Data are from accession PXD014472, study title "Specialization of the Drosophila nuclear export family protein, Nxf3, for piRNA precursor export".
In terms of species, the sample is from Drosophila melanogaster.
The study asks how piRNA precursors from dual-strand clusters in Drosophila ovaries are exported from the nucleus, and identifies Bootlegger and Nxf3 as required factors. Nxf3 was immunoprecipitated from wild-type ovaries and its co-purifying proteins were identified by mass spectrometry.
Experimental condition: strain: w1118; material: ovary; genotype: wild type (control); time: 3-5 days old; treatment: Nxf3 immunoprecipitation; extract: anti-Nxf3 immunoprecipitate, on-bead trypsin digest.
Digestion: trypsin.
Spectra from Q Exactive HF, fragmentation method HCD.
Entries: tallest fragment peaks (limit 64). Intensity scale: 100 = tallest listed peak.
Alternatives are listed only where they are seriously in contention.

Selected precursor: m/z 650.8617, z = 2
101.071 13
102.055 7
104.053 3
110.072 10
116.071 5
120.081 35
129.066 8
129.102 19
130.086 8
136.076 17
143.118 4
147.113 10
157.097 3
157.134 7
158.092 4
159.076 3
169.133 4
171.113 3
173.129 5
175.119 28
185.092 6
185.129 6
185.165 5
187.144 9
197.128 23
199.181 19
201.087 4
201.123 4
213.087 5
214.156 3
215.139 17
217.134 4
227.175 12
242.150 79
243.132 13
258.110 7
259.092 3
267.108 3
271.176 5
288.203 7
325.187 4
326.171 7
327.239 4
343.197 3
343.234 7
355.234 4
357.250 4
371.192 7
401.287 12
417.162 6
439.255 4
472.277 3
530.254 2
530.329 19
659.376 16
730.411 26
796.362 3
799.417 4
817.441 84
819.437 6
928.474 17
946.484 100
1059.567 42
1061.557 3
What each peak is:
ion	m/z
a_2	101.071
imm(E)	102.055
b_2	129.066
internal AL-CO	157.134
y_1-NH3	158.092
internal SA	159.076
y_1	175.119
internal AL	185.129
internal LL-CO	199.181
internal AE	201.087
a_3	214.156
internal LE-CO	215.139
internal LL	227.175
b_3	242.150
internal LE	243.132
internal EE	259.092
y_2-NH3	271.176
y_2	288.203
a_4	327.239
b_4	355.234
y_3	401.287
internal ESAE	417.162
y_4	530.329
y_5	659.376
y_6	730.411
y_7	817.441
y_8-H2O	928.474
y_8	946.484
y_9	1059.567
Hits: {"GALLESAEELLR": "very strong, 99%"}
Molecular formula: C56H97N15O20 | Calculated monoisotopic mass: 1299.7034 Da | Error: +4.2 ppm | Share of listed intensity explained: 70% | Bonds covered: 10 of 11 | Source protein: T-complex protein 1 subunit theta (CCT8, Q7K3J0) | Location: 109-120 | Protein's organism: Drosophila melanogaster | Observed mass: 1299.709 Da | Stretches of unproven order: G1-A2